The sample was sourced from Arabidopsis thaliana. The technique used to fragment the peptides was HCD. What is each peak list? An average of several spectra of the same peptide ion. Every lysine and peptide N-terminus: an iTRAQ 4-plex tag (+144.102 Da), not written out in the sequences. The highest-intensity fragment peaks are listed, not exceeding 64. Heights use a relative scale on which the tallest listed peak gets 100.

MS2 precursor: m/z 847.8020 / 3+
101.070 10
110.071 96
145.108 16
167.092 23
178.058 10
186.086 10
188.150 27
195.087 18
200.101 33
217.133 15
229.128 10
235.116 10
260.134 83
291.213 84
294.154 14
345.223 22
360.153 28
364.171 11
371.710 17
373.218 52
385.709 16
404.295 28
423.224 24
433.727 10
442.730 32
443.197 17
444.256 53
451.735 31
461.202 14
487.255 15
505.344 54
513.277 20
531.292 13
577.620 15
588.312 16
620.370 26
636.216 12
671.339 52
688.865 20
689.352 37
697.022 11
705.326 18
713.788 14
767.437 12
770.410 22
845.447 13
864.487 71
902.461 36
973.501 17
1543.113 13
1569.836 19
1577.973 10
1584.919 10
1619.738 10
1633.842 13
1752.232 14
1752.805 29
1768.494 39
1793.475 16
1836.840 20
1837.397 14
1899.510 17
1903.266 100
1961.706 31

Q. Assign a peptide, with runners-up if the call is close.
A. DLASGTVGGAAQLVVGHPFDTIK
Estimated confidence: 99%

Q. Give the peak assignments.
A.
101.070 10 immonium Q
110.071 96 immonium H
145.108 16 cleaved tag
167.092 23 int. GH-CO
178.058 10 ?
186.086 10 int. GGA
188.150 27 ?
195.087 18 int. GH
200.101 33 int. AQ
217.133 15 ?
229.128 10 ?
235.116 10 int. HP
260.134 83 b1
291.213 84 y1
294.154 14 int. VGH
345.223 22 a2
360.153 28 int. PFD
364.171 11 ?
371.710 17 ?
373.218 52 b2
385.709 16 ?
404.295 28 y2
423.224 24 ?
433.727 10 ?
442.730 32 ?
443.197 17 ?
444.256 53 b3
451.735 31 ?
461.202 14 int. PFDT
487.255 15 ?
505.344 54 y3
513.277 20 b4-H2O
531.292 13 b4
577.620 15 ?
588.312 16 b5
620.370 26 y4
636.216 12 ?
671.339 52 b6-H2O
688.865 20 ?
689.352 37 b6
697.022 11 ?
705.326 18 ?
713.788 14 ?
767.437 12 y5
770.410 22 b7-H2O
845.447 13 b8
864.487 71 y6
902.461 36 b9
973.501 17 b10
1543.113 13 ?
1569.836 19 ?
1577.973 10 ?
1584.919 10 ?
1619.738 10 ?
1633.842 13 ?
1752.232 14 ?
1752.805 29 ?
1768.494 39 ?
1793.475 16 ?
1836.840 20 ?
1837.397 14 ?
1899.510 17 ?
1903.266 100 ?
1961.706 31 ?